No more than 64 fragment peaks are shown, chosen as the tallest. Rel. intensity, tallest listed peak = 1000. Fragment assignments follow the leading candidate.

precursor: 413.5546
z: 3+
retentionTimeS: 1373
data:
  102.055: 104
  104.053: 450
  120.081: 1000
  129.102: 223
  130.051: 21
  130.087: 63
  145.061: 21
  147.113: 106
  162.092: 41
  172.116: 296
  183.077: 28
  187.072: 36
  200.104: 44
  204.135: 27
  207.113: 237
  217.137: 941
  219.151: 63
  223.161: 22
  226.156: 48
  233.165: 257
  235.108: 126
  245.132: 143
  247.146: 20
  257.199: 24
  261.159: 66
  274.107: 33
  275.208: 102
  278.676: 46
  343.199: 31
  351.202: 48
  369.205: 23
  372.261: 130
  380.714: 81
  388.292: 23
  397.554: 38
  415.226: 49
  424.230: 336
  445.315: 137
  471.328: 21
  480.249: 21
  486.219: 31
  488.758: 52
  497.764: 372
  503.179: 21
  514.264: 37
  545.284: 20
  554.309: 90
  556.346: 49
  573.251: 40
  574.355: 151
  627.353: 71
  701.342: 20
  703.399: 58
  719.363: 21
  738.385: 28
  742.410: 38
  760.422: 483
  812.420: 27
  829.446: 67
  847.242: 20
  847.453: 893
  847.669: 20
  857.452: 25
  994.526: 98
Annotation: imm(F) (120.08) | a2 (217.14) | y8 (847.45) | y7 (760.42) | imm(M) (104.05) | y9^2+ (497.76) | y8^2+ (424.23) | LF-CO internal (233.17) | FS-CO internal (207.11) | y1-H2O (129.10) | y5 (574.36) | b2 (245.13) | y4 (445.32) | FS internal (235.11) | y1 (147.11) | imm(E) (102.06) | y2 (275.21) | y9 (994.53) | y10^2+ (554.31) | y7^2+ (380.71) | y8-H2O (829.45) | LF internal (261.16) | y1-NH3 (130.09) | y6 (703.40) | y9-H2O^2+ (488.76) | y8-H2O^2+ (415.23) | y5-H2O (556.35) | y5-H2O^2+ (278.68) | y7-H2O (742.41) | GE internal (187.07) | y6-H2O^2+ (343.20) | y2-H2O (257.20) | y3 (388.29) | y4^2+ (223.16) | SG internal (145.06)
Interpretation: MLFSGEEGLKK
Estimated confidence: 0.99
Modifications: none; Molecular formula: C55H91N13O17S; Cleavages seen: 10 of 10; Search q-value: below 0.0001; Source protein: Probable ATP-binding protein YbiT (Celly_2667, F0R9Y9); Residues: 426-436; Species: Cellulophaga lytica; Residues the ladder does not order: none

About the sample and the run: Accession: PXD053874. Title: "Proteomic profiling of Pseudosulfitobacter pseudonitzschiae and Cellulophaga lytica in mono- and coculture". The study covers Cellulophaga lytica and Pseudosulfitobacter pseudonitzschiae. Peptides were produced with trypsin as the protease. MS instrument: Orbitrap Exploris 480 | fragmentation: HCD.